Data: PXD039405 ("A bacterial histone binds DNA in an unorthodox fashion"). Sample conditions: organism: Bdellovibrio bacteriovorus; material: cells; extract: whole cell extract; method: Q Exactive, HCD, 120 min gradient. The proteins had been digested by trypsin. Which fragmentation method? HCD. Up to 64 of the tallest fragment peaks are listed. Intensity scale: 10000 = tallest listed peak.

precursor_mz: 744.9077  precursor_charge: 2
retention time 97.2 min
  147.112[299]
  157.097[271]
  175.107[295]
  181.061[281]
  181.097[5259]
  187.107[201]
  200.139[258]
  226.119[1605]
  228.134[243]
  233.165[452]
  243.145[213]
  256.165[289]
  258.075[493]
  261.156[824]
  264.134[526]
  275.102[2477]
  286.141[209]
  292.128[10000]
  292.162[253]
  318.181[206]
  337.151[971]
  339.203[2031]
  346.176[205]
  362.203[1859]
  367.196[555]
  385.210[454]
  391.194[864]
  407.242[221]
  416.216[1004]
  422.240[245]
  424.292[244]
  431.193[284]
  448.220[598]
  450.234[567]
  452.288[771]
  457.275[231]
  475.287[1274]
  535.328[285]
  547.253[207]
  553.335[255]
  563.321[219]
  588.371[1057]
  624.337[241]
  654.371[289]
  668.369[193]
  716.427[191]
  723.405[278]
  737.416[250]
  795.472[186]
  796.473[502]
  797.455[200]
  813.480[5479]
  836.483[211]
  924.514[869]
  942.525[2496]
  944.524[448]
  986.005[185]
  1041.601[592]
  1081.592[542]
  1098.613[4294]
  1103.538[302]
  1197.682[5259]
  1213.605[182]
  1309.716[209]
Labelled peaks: 147.112: y1, 157.097: int VG, 200.139: int QV-CO, 226.119: int PQ, 228.134: int QV, 243.145: y2-H2O, 256.165: int VGV, 261.156: y2, 264.134: a2, 275.102: b2-NH3, 286.141: int GVE, 292.128: b2, 339.203: int PQL, 362.203: y3, 385.210: int VGVE, 391.194: b3, 407.242: y7++, 431.193: b4-NH3, 448.220: b4, 452.288: int PQLL, 457.275: y4-H2O, 475.287: y4, 553.335: int PQLLT, 588.371: y5, 654.371: y12-H2O++, 716.427: y6, 795.472: y7-H2O, 813.480: y7, 924.514: y8-H2O, 942.525: y8, 1041.601: y9, 1081.592: y10-NH3, 1098.613: y10, 1197.682: y11
Best hit: YQVGVEPQLLTNK (99%)
Mods: none; Molecular formula: C67H109N17O21; Calculated mass: 1487.7984 Da; Share of listed intensity explained: 76%; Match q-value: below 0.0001; Observed mass: 1487.801 Da